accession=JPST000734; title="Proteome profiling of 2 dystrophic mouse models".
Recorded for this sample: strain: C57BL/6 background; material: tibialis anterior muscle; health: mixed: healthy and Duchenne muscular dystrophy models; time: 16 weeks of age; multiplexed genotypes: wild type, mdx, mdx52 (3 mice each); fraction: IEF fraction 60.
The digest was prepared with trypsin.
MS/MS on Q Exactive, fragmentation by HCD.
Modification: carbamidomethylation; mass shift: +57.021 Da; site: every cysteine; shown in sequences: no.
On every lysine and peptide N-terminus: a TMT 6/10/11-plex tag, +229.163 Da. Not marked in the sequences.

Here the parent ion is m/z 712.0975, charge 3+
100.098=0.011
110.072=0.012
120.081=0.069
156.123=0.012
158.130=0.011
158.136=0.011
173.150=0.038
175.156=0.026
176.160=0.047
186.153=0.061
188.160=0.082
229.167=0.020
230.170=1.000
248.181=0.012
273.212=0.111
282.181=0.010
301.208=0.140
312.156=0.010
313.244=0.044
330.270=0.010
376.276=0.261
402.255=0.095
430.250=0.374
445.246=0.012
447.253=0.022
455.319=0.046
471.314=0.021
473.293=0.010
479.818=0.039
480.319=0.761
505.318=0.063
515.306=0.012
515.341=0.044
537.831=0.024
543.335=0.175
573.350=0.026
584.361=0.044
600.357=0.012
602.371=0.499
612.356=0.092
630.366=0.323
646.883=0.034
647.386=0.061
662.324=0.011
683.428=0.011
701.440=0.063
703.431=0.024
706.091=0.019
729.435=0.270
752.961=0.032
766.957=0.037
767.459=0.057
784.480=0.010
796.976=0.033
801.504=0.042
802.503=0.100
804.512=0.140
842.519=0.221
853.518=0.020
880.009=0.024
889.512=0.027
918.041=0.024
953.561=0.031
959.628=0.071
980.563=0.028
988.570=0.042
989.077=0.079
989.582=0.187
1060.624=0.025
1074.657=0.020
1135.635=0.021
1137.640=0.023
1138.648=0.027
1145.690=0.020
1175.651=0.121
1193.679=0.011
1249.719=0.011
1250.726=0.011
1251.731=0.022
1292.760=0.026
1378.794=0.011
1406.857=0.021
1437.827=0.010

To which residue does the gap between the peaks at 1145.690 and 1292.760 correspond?
The distance between the peaks is 147.070, which fits the residue mass of phenylalanine (F), 147.068.

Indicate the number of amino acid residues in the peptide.
It has 13 residues.

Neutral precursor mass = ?
A neutral mass of 2133.271 Da follows from (m/z − 1.00728) × 3.

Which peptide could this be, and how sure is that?
AELSVIFADKPEK
Certainty: confident
Close rivals: none

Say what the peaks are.
  376.276 y(1) +K
  505.318 y(2) +E
  602.371 y(3) +P
  959.628 y(4) +K
  480.319 y(4)++
  1074.657 y(5) +D
  537.831 y(5)++
  1145.690 y(6) +A
  573.350 y(6)++
  1292.760 y(7) +F
  646.883 y(7)++
  703.431 y(8)++ +I
  752.961 y(9)++ +V
  301.208 b(1) +A
  430.250 b(2) +E
  543.335 b(3) +L
  630.366 b(4) +S
  729.435 b(5) +V
  842.519 b(6) +I
  989.582 b(7) +F
  1060.624 b(8) +A
  1175.651 b(9) +D
  766.957 b(10)++ +K
  880.009 b(12)++ +PE
  584.361 y(3)-H2O
  471.314 y(4)-H2O++
  612.356 b(4)-H2O
  273.212 a(1)
  402.255 a(2)
  515.341 a(3)
  701.440 a(5)
  706.091 precursor-H2O+++
  455.319 int KP
  473.293 int DK
  120.081 F immonium
  230.170 whole tag
  767.459 b(10)++ isotope

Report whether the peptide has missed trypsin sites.
No site was missed.

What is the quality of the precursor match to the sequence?
Calculated m/z: 712.0957; error: +2.5 ppm.

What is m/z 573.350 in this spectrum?
The signal at m/z 573.350 is annotated y(6)++: the last 6 residues (ADKPEK), charge 2+.

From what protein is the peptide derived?
Long-chain-fatty-acid--CoA ligase 1 (Acsl1, P41216), residues 194 to 206.